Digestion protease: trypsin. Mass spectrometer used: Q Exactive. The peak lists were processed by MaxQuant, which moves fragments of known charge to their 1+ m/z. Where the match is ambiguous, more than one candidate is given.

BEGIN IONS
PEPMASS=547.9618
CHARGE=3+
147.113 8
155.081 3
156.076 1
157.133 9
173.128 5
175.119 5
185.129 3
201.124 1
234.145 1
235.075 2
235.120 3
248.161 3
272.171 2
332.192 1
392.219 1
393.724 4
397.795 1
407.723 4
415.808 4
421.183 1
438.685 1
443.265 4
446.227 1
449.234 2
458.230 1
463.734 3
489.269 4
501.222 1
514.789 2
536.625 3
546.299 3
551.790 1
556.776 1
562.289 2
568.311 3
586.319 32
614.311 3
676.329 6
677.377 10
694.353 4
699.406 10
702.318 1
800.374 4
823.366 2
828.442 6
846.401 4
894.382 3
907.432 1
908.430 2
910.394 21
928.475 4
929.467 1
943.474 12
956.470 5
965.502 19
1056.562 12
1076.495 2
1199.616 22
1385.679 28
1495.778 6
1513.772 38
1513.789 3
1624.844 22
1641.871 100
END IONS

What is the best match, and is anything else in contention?
KKGEPHHELPPGSTK
Conf.: 99%

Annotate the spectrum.
  1641.871 prec
  1513.772 y14
  586.319 y6
  1385.679 y13
  1199.616 y11
  965.502 y9
  943.474 b8
  1056.562 b9
  699.406 y7
  677.377 b6
  147.113 y1
  1495.778 b14
  828.442 y8
  489.269 y5
  407.723 b7(2+)
  443.265 b4
  235.120 internal PH
  248.161 y2
  568.311 y6-18
  463.734 b8-17(2+)
  155.081 internal PG
  392.219 y4
  421.183 internal GEPH
  501.222 internal EPHH
  551.790 y10(2+)

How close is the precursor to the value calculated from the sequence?
Calculated m/z: 547.9618; error: +0.1 ppm.

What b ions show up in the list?
b4, b6, b7, b8, b9 and b14.

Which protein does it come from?
Cellular tumor antigen p53 (TP53, P04637), residues 291 to 305.